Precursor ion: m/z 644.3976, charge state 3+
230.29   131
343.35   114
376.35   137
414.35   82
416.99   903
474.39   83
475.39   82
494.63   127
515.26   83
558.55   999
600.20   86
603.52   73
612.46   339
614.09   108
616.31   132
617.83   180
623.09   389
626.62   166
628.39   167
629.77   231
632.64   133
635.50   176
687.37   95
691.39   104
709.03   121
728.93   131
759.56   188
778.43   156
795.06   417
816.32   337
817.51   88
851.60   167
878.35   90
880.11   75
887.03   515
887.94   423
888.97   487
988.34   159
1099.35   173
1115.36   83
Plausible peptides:
#1 [TMT6plex]-IATTAEPADK[TMT6plex]VK[TMT6plex]: almost certain
Mods: a TMT 6/10/11-plex tag on the N-terminus, a TMT 6/10/11-plex tag on K10 and a TMT 6/10/11-plex tag on K12
Chemical formula: C78[13C]12H154N17[15N]3O25
Precursor error: +0.1 ppm
Matched intensity: 53%
Cleavages seen: 10 of 11
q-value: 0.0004
From protein: Dystonin (DST, Q03001)
Position in protein: 5459-5470
Organism: Homo sapiens
Stretches of unproven order: P7-A8
Annotation:
230.29   131 ?
343.35   114 b1
376.35   137 y1
414.35   82 b2
416.99   903 y3 2+
474.39   83 y4 2+
475.39   82 ?
494.63   127 ?
515.26   83 b3
558.55   999 y6 2+
600.20   86 ?
603.52   73 ?
612.46   339 ?
614.09   108 ?
616.31   132 b4
617.83   180 ?
623.09   389 y7 2+
626.62   166 ?
628.39   167 ?
629.77   231 ?
632.64   133 ?
635.50   176 ?
687.37   95 b5
691.39   104 ?
709.03   121 y9 2+
728.93   131 b10 2+
759.56   188 y10 2+
778.43   156 b11 2+
795.06   417 y11 2+
816.32   337 b6
817.51   88 b6 M+1
851.60   167 ?
878.35   90 ?
880.11   75 ?
887.03   515 ?
887.94   423 ?
888.97   487 ?
988.34   159 ?
1099.35   173 b9
1115.36   83 ?

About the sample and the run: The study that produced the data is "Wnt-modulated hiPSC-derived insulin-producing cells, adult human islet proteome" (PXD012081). Sample from Homo sapiens. Sample details: run type: fraction series; material: hiPSC-derived pancreatic endocrine cells and adult pancreatic islets (mixed in TMT pool); extract: basic pH reversed-phase peptide fraction. Peptides were produced with trypsin as the protease. MS instrument: Orbitrap Fusion | fragmentation: CID. MS2 resolution: low (0.5 m/z tolerance).